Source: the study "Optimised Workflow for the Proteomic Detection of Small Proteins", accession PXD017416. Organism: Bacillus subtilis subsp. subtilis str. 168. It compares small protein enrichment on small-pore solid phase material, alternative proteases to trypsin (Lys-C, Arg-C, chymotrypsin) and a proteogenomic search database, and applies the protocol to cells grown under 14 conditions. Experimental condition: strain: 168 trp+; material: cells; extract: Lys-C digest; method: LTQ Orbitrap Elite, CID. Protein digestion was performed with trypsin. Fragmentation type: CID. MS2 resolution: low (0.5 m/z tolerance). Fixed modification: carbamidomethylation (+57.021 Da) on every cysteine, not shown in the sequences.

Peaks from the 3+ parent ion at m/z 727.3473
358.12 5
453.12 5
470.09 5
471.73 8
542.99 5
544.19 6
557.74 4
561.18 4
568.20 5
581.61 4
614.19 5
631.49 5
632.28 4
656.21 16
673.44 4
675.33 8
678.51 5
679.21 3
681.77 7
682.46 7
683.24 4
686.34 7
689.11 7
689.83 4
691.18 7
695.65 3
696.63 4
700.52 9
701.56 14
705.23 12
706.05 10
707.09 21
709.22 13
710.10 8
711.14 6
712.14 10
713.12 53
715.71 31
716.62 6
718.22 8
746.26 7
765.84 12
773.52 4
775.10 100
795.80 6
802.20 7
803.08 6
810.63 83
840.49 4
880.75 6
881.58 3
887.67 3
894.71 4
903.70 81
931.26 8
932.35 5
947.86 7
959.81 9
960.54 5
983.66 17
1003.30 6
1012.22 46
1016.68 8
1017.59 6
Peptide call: [Carbamyl]-NGCWAGETFGDLLRDRAAK
How sure: fair, 80%
Alternative assignments: none of these [speculative, 20%]
Assigned peaks: y8++ at 471.73, y14++ at 775.10, y15++ at 810.63, y16++ at 903.70, y17++ at 983.66, y17+++ at 656.21, y18++ at 1012.22, b4 at 561.18, b6 at 689.11, y14-H2O++ at 765.84, b5-H2O at 614.19